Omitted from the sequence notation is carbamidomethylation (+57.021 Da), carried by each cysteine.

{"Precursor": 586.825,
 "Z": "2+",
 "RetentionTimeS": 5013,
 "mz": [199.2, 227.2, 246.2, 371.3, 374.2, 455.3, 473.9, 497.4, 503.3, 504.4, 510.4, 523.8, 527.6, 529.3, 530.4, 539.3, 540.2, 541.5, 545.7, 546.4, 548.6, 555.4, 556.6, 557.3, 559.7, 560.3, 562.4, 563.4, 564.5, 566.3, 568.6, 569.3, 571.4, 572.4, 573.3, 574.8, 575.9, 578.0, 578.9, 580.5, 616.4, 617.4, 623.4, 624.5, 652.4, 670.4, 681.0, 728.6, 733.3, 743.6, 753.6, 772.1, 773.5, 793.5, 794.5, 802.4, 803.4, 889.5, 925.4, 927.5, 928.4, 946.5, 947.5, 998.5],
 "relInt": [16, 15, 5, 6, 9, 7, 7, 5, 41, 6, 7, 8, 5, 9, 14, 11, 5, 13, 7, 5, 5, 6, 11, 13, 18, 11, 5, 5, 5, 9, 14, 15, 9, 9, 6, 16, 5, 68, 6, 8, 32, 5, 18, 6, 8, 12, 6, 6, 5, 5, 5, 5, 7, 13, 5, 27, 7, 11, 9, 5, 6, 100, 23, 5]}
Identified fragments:
199.2: a2
227.2: b2
246.2: y2
371.3: b4
374.2: y3
473.9: y8++
503.3: y4
504.4: y4 M+1
529.3: a5
530.4: y9++
539.3: b5-H2O
540.2: b5-H2O M+1
557.3: b5
578.0: precursor-H2O++
616.4: y5
617.4: y5 M+1
652.4: b6-H2O
670.4: b6
802.4: y6
803.4: y6 M+1
889.5: y7
927.5: b8
928.4: y8-H2O
946.5: y8
947.5: y8 M+1
998.5: b9
Match: LLGSWLEQAR, 99%
Modified residues: none
Chemical formula: C53H85N15O15
Calculated monoisotopic mass: 1171.6350 Da
Share of listed intensity explained: 60%
Cleavages seen: 9 of 9
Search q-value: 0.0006
Specificity: one end was not made by the enzyme
Residues the ladder does not order: none

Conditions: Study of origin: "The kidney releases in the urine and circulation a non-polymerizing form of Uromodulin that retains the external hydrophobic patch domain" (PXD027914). Sample organism: Homo sapiens. Sample details: method: Orbitrap Fusion Lumos, trypsin digest, CID. The digesting enzyme was trypsin. Fragmentation was carried out by CID. Fragment m/z values are accurate only to about 0.5.